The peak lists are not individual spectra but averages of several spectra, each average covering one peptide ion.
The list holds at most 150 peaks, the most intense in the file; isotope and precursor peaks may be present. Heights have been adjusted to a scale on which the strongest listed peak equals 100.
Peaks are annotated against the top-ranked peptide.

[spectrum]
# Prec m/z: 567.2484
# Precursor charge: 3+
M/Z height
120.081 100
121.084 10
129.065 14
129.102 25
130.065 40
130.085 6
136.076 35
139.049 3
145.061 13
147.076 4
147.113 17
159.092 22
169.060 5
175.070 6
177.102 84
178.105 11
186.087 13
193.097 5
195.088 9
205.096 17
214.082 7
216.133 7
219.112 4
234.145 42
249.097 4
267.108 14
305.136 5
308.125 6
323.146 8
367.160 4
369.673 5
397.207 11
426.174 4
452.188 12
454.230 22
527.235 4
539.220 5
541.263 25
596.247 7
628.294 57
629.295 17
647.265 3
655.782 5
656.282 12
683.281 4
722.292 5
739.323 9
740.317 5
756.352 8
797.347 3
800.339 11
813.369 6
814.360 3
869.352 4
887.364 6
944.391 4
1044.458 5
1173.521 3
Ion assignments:
m/z 147.11: y1 +K
m/z 234.15: y2 +S
m/z 397.21: y3 +Y
m/z 454.23: y4 +G
m/z 541.26: y5 +S
m/z 628.29: y6 +S
m/z 756.35: y7 +Q
m/z 813.37: y8 +G
m/z 1044.46: y11 +SGS
m/z 655.78: y13++ +HE
m/z 205.10: b2 +GF
m/z 527.24: b5 +GQH
m/z 656.28: b6 +E
m/z 800.34: b8 +SG
m/z 887.36: b9 +S
m/z 944.39: b10 +G
m/z 129.10: y1-H2O
m/z 130.09: y1-NH3
m/z 216.13: y2-H2O
m/z 739.32: y7-NH3
m/z 369.67: y7-H2O++
m/z 647.27: y13-NH3++
m/z 869.35: b9-H2O
m/z 177.10: a2
m/z 145.06: internal SG
m/z 147.08: internal SS-CO
m/z 175.07: internal SS
m/z 186.09: internal GQ
m/z 249.10: internal HE-H2O
m/z 267.11: internal HE
m/z 308.13: internal SGY
m/z 323.15: internal GQH
m/z 452.19: internal GQHE
m/z 120.08: imm F
m/z 136.08: imm Y
m/z 121.08: imm F M+1
m/z 178.11: a2 M+1
m/z 629.30: y6 M+1
m/z 740.32: y7-NH3 M+1
m/z 814.36: y8 M+1
Suggested sequence: GFGQHESGSGQSSGYSK - firm, 99%
PTMs: none; Elemental formula: C70H102N22O28; From protein: Hornerin (HRNR, Q86YZ3); Residues: 347-363; Order not shown by the fragments: G1-F2, G3-Q4, S7-G8

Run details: The origin of the sample is Homo sapiens. Precursor fragmentation: HCD.